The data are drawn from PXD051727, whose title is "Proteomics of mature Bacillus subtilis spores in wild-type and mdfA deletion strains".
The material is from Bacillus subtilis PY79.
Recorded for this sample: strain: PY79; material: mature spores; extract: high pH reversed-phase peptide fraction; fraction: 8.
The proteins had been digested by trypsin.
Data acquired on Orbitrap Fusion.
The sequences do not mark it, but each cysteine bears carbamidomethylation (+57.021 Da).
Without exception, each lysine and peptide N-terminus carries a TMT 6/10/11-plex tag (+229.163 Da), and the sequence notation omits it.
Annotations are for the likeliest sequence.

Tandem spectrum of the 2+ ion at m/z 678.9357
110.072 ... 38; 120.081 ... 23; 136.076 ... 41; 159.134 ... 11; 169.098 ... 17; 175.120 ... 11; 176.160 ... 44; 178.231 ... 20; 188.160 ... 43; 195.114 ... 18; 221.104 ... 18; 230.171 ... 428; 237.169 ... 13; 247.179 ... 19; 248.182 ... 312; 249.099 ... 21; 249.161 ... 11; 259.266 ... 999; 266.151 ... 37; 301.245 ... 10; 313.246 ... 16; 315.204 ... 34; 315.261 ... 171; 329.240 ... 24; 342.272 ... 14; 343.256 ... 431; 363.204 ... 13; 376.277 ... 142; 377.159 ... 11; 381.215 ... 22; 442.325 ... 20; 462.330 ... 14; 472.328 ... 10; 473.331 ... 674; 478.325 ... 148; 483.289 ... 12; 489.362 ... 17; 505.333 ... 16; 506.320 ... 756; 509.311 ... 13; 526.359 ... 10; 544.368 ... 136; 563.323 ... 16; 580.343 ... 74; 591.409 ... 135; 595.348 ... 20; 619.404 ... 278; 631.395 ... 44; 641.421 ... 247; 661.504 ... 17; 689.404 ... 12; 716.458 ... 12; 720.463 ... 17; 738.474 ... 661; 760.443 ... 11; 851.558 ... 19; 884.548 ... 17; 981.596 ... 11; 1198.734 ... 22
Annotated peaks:
m/z 136.076: immonium Y
m/z 169.098: int. PA
m/z 195.114: int. PP
m/z 230.171: tag ion
m/z 266.151: int. PPA
m/z 315.261: a(1)
m/z 343.256: b(1)
m/z 363.204: int. PPAP
m/z 376.277: y(1)
m/z 473.331: y(2)
m/z 478.325: a(2)
m/z 506.320: b(2)
m/z 526.359: y(3)-H2O
m/z 544.368: y(3)
m/z 591.409: a(3)
m/z 619.404: b(3)
m/z 641.421: y(4)
m/z 716.458: b(4)
m/z 738.474: y(5)
m/z 851.558: y(6)
m/z 884.548: b(6)
m/z 981.596: b(7)
Assignment: LYIPPAPK
Chance of being right: 0.99
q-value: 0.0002
Precursor neutral mass: 1355.857 Da
Order not shown by the fragments: none